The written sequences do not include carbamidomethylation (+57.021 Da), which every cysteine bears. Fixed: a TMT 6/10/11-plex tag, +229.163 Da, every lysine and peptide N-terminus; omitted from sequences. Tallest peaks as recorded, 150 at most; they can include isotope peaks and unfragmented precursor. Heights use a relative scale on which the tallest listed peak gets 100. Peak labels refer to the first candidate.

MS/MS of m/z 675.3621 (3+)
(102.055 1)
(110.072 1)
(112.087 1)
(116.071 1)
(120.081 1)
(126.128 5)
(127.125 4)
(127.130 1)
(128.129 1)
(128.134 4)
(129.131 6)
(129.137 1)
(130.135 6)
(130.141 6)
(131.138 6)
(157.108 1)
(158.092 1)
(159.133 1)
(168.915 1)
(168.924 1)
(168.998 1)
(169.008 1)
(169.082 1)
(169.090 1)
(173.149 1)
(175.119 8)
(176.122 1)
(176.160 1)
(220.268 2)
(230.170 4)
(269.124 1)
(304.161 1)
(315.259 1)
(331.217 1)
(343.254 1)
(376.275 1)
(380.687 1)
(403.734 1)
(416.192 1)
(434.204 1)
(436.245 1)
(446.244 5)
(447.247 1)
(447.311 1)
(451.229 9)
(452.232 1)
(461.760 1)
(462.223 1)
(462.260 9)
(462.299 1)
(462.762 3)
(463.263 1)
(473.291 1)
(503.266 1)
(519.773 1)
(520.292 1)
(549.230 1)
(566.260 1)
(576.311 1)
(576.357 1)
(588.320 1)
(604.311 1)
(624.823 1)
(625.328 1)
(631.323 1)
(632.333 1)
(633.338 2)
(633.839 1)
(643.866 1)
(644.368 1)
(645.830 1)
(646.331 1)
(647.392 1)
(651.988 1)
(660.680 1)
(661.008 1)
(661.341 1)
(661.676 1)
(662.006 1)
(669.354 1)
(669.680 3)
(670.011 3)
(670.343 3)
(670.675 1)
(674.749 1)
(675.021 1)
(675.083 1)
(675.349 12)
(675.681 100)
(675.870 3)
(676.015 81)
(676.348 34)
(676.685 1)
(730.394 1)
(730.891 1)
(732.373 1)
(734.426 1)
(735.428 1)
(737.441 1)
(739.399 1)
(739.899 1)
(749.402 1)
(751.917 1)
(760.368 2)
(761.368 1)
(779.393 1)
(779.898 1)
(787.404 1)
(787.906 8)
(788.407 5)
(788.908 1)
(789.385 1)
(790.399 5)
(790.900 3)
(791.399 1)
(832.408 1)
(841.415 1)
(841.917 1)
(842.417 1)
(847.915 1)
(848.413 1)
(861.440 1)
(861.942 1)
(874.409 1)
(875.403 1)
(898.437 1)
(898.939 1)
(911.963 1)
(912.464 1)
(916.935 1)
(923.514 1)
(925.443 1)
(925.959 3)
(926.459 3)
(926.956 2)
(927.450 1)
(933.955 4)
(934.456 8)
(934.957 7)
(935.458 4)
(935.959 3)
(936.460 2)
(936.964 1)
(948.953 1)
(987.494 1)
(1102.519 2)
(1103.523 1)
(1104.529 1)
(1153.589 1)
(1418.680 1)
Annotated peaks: 376.28 is y1 +K, 447.31 is y2 +A, 576.36 is y3 +E, 647.39 is y4 +A, 734.43 is y5 +S, 436.25 is y6^2 +H, 841.42 is y14^2, 343.25 is b1 +L, 737.44 is b5, 1153.59 is b9, 645.83 is b10^2 +H, 789.39 is b13^2 +SAE, 832.41 is y14-H2O^2, 315.26 is a1, 669.35 is p-H2O^3, 669.68 is p-NH3^3, 102.06 is imm. E, 110.07 is imm. H, 230.17 is intact tag, 126.13 is reporter ion, 127.13 is reporter ion, 127.13 is reporter ion, 128.13 is reporter ion, 128.13 is reporter ion, 129.13 is reporter ion, 129.14 is reporter ion, 130.14 is reporter ion, 130.14 is reporter ion, 131.14 is reporter ion, 646.33 is b10^2 isotope, 670.01 is p-NH3^3 isotope, 670.34 is p-NH3^3 2nd isotope, 670.68 is p-NH3^3 3rd isotope, 735.43 is y5 isotope, 841.92 is y14^2 isotope, 842.42 is y14^2 2nd isotope
Interpretation: LPPAESEAEHSAEAK
Confidence in the match: 0.90
Lower-ranked matches: none in contention
Mods: only the fixed ones
Calculated monoisotopic mass: 2023.0628 Da
Share of listed intensity explained: 15%
Observed mass: 2023.064 Da
Residues the ladder does not order: P2-E5, S6-E9

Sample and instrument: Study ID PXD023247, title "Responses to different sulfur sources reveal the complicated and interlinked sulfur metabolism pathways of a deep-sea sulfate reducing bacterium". The sample was prepared from Oceanidesulfovibrio marinus. The sample: run type: fraction series; strain: CS1; material: cells. Enzyme used for proteolysis: trypsin. Fragment spectra were generated by HCD and measured on Q Exactive Plus.